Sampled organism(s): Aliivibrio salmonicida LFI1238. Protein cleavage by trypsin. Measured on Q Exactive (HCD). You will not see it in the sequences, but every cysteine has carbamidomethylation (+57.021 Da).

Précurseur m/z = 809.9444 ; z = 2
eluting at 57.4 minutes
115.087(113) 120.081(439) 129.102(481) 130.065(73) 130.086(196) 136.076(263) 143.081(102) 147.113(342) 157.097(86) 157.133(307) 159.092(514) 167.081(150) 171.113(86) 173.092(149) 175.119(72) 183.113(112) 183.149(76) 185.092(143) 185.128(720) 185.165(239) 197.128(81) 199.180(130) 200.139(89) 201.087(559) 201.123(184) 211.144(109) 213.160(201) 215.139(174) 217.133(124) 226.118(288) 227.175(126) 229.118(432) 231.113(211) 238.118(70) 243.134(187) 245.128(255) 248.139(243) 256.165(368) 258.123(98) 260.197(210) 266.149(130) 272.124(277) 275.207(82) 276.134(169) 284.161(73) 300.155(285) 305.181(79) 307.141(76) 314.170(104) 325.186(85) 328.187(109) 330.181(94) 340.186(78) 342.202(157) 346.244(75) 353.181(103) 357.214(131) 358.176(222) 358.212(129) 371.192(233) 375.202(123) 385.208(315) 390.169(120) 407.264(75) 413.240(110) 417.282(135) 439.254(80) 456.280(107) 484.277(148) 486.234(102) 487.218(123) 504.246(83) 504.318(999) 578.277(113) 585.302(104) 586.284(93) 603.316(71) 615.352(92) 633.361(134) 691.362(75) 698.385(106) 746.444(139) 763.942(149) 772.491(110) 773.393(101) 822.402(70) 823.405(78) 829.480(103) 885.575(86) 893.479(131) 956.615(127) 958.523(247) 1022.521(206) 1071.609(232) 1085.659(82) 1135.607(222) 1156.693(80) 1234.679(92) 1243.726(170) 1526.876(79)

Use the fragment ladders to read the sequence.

Precursor m/z 809.9444, charge 2+, neutral mass 1617.874 Da.

Series: y; read from: C-terminus; start: water plus a proton (19.018):
y1 147.113: +128.095 = K
y2 260.197: +113.084 = L/I
y3 407.264: +147.067 = F
y4 504.318: +97.054 = P
y5 633.361: +129.043 = E
y6 746.444: +113.083 = L/I
y7 893.479: +147.035 = M(+15.99)
y8 1022.521: +129.042 = E
y9 1135.607: +113.086 = L/I
y10 1234.679: +99.072 = V
MH+ minus the last y ion: 384.20 = a stretch of undetermined residues

The b-ion series, read from the N-terminus, with a start of 1.007 (one proton):
b2 185.128: +184.121 = a mass that would fit A + L/I
b3 256.165: +71.037 = A
b4 385.208: +129.043 = E
b5 484.277: +99.069 = V

These steps get as far as (184.121 Da)AEVLEM(ox)LEPFLK, leaving the gaps open. Any L could be I.

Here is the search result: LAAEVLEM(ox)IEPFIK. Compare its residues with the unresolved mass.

184.121: LA, 184.121 by calculation
The whole peptide comes to 1617.869 Da, against 1617.874 measured.

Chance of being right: 99%
Peaks accounted for:
- y4, 504.318
- b2, 185.128
- y1-H2O, 129.102
- Imm-F, 120.081
- b3, 256.165
- y1, 147.113
- b4, 385.208
- a2, 157.133
- internal AEV, 300.155
- internal AAE, 272.124
- y8-CH4SO, 958.523
- internal AAEV, 371.192
- y9-CH4SO, 1071.609
- y9, 1135.607
- y2, 260.197
- y8, 1022.521
- y1-NH3, 130.086
- internal EVL, 342.202
- b5, 484.277
- y6, 746.444
- y5, 633.361
- a4, 357.214
- y7, 893.479
- internal PFI, 358.212
- internal M(ox)IEP, 487.218
- internal LEM(ox), 390.169
- internal AEVL, 413.240
- a5, 456.280
- y7-CH4SO, 829.480
- y10, 1234.679
- y5-H2O, 615.352
- internal IEP, 340.186
- y3, 407.264